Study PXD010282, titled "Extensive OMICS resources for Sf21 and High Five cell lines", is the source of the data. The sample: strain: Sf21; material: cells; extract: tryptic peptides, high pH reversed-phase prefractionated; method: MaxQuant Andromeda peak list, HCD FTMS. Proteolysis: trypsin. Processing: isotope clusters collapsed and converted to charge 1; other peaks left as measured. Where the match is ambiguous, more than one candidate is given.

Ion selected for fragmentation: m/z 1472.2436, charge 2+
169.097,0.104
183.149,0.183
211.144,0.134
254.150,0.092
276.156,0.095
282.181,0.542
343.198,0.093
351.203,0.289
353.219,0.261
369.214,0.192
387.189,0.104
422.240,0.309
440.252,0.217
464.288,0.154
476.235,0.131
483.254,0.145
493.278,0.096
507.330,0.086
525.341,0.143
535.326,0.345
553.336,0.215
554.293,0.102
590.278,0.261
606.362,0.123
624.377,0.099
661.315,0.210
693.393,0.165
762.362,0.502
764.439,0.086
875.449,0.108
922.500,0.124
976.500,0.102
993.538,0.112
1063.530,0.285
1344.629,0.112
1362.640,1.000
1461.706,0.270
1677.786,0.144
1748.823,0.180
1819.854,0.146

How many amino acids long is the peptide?
It contains 31 residues.

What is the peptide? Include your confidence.
APIASIASAGTALAATDVPSDSTITANAEEK
Estimated confidence: confident, 99%

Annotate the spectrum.
276.16 -> y(2); 476.24 -> y(4); 590.28 -> y(5); 661.32 -> y(6); 762.36 -> y(7); 875.45 -> y(8); 976.50 -> y(9); 1063.53 -> y(10); 1362.64 -> y(13); 1461.71 -> y(14); 1677.79 -> y(16); 1748.82 -> y(17); 1819.85 -> y(18); 169.10 -> b(2); 282.18 -> b(3); 353.22 -> b(4); 440.25 -> b(5); 553.34 -> b(6); 624.38 -> b(7); 387.19 -> y(3)-H2O; 1344.63 -> y(13)-H2O; 422.24 -> b(5)-H2O; 535.33 -> b(6)-H2O; 606.36 -> b(7)-H2O; 693.39 -> b(8)-H2O; 922.50 -> b(11)-H2O; 993.54 -> b(12)-H2O; 525.34 -> a(6); 183.15 -> internal-PI-CO; 211.14 -> internal-PI; 343.20 -> internal-ASIA; 369.21 -> internal-PIAS